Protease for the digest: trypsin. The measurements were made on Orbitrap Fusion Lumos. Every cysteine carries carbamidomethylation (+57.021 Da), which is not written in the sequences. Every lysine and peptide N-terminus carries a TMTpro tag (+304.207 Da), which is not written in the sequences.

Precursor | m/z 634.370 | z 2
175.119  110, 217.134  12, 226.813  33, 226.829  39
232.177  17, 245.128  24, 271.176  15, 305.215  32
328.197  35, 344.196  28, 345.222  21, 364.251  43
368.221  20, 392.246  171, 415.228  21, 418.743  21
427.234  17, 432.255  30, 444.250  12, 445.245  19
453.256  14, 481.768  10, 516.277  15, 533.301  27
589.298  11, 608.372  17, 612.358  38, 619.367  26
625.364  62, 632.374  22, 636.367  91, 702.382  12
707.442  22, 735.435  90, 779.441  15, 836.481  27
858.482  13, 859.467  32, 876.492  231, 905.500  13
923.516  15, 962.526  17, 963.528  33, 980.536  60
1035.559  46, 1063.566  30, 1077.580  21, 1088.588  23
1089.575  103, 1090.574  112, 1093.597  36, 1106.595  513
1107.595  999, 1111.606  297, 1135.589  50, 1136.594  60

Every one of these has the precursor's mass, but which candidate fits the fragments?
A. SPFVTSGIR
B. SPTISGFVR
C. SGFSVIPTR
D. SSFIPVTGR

Which one? A, SPFVTSGIR.

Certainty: very high
Peak identities: {"y1": 175.119, "y3": 345.222, "y4": 432.255, "y5": 533.301, "y6": 632.374, "y7": 779.441, "y8": 876.492, "b1": 392.246, "b3": 636.367, "b4": 735.435, "b5": 836.481, "b6": 923.516, "b7": 980.536, "y2-NH3": 271.176, "y3-NH3": 328.197, "y4-NH3": 415.228, "y5-NH3": 516.277, "y8-H2O": 858.482, "y8-NH3": 859.467, "b6-H2O": 905.500, "b7-H2O": 962.526, "a1": 364.251, "a3": 608.372, "a4": 707.442, "parent-H2O(2+)": 625.364, "internal PFV": 344.196, "internal PFVT": 445.245, "internal PFVTSG": 589.298, "intact tag": 305.215}